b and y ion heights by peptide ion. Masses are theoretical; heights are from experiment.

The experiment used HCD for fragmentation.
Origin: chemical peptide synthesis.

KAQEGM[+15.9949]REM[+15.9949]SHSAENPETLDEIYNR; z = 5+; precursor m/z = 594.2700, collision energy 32
110.071	50	imm(H)
175.119	230	y1
200.139	30	b2
226.616	30	y3^2
283.158	20	y4^2
289.162	150	y2
405.193	20	y6^2
409.203	10	b7^2
439.861	20	b11^3
452.225	729	y3
457.241	10	b4
468.871	60	b12^3
492.550	40	b13^3
535.565	220	b14^3
547.242	20	b9^2
565.309	350	y4
573.579	999	b15^3
605.930	100	b16^3
648.944	70	b17^3
659.287	60	b11^2
661.297	10	b6
682.627	70	b18^3
694.352	270	y5
702.803	30	b12^2
738.322	50	b13^2
758.664	20	b20^3
802.843	90	b14^2
809.379	390	y6
859.865	380	b15^2
922.463	60	y7
972.912	30	b17^2
1023.511	70	y8

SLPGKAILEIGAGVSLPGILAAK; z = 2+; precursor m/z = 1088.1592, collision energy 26
147.113	30	y1
289.187	70	y3
402.271	80	y4
554.330	100	b6
667.414	180	b7
669.429	390	y7
780.498	90	b8
782.513	80	y8
869.545	200	y9
909.540	100	b9
968.614	50	y10
979.588	40	b21^2
988.101	999	y21^2
1022.624	230	b10
1025.635	220	y11
1079.646	130	b11
1096.672	140	y12
1150.683	150	b12
1153.694	480	y13
1207.704	40	b13
1266.778	220	y14
1306.773	190	b14
1393.805	30	b15
1395.821	150	y15
1506.889	190	b16
1508.905	240	y16
1621.989	70	y17
1693.026	110	y18

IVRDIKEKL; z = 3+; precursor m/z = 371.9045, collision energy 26
132.102	40	y1
213.160	20	b2
242.648	20	b4^2
259.171	40	y4^2
260.197	60	y2
315.713	639	y5^2
369.261	20	b3
389.239	110	y3
427.758	20	b7^2
451.277	80	y7^2
484.288	999	b4
491.806	110	b8^2
500.811	709	y8^2
517.334	340	y4
597.372	40	b5
725.467	40	b6
854.509	30	b7

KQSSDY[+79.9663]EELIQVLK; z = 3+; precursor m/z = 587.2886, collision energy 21
147.113	240	y1
260.197	130	y2
300.708	70	y5^2
357.250	250	y6^2
359.265	110	y3
395.144	70	b6^2
421.771	40	y7^2
459.666	270	b7^2
487.324	509	y4
524.187	549	b8^2
546.252	90	b5
580.729	390	b9^2
600.408	999	y5
637.271	190	b10^2
701.300	260	b11^2
713.492	509	y6
750.835	340	b12^2
789.281	210	b6
807.377	90	b13^2
842.535	260	y7
918.324	250	b7
971.577	30	y8
1047.367	649	b8
1160.451	240	b9
1273.535	30	b10

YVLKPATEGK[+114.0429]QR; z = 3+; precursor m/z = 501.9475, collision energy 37
175.119	210	y1
263.139	210	b2
273.161	50	y3^2
303.178	90	y2
416.717	30	y6^2
452.236	40	y7^2
500.762	350	y8^2
545.315	80	y3
564.810	140	y9^2
602.337	480	y4
731.379	220	y5
832.427	270	y6
903.464	220	y7
1000.517	999	y8

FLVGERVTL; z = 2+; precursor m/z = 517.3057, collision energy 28
132.102	20	y1
261.160	390	b2
360.228	20	b3
387.229	60	y7^2
488.319	20	y4
617.362	40	y5
674.383	529	y6
702.393	10	b6
773.452	999	y7
801.462	30	b7
886.536	80	y8
902.509	20	b8

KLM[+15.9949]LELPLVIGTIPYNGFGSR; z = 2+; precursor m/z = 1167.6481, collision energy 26
175.119	20	y1
262.151	10	y2
319.172	20	y3
389.222	50	b3
502.306	60	b4
523.262	40	y5
631.348	140	b5
637.305	20	y6
744.432	669	b6
795.936	20	y15^2
841.485	30	b7
897.421	559	y8
954.569	110	b8
1010.505	80	y9
1053.638	230	b9
1103.601	30	y20^2
1111.553	80	y10
1166.722	220	b10
1223.743	30	b11
1281.659	380	y12
1324.791	30	b12
1380.727	100	y13
1437.875	170	b13
1493.811	30	y14
1590.864	999	y15
1703.948	180	y16
1832.990	80	y17
1946.075	30	y18